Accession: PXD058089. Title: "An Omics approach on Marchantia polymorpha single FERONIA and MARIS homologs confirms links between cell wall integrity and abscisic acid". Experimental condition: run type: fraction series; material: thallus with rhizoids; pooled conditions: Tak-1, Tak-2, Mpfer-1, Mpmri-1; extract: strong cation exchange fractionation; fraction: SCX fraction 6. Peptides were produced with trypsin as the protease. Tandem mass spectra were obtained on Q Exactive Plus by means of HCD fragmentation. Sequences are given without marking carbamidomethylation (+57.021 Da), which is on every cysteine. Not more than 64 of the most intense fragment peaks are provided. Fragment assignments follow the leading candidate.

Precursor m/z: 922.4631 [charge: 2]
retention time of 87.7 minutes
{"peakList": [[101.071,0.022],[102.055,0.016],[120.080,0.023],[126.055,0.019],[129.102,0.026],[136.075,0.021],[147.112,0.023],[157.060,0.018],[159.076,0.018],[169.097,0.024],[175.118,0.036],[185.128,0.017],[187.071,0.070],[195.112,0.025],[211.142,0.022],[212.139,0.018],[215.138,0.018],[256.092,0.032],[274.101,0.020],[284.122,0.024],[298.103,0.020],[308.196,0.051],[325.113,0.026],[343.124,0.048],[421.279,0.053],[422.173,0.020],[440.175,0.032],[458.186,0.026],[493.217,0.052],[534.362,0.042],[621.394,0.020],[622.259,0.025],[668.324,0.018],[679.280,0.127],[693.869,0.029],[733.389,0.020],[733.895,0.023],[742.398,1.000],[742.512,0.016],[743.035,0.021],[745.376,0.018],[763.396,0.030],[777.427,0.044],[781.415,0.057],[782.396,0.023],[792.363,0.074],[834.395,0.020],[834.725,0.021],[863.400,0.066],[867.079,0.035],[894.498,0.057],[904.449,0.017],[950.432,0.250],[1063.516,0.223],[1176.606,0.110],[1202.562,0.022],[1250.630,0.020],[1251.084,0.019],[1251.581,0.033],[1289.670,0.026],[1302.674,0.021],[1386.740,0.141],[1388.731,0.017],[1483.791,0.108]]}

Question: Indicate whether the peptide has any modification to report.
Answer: Nope.

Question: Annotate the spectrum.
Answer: 102.055 imm. E, 159.076 a2, 175.118 y1, 185.128 int(AL), 187.071 b2, 195.112 int(PP), 211.142 int(PL), 256.092 b3-18, 274.101 b3, 308.196 int(PPL), 343.124 b4-18, 421.279 int(PPLL), 440.175 b5-18, 458.186 b5, 493.217 y4, 534.362 int(PPLLL), 621.394 int(PPLLLS), 622.259 y5, 668.324 b7, 679.280 y6, 693.869 y13^2, 733.389 y14-18^2, 733.895 y14-18^2+i, 742.398 y14^2, 763.396 b8-18, 792.363 y7, 863.400 y8, 894.498 b9, 950.432 y9, 1063.516 y10, 1176.606 y11, 1386.740 y13, 1483.791 y14

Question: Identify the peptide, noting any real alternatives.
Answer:
* GESSPPLLLSALGEACSR | high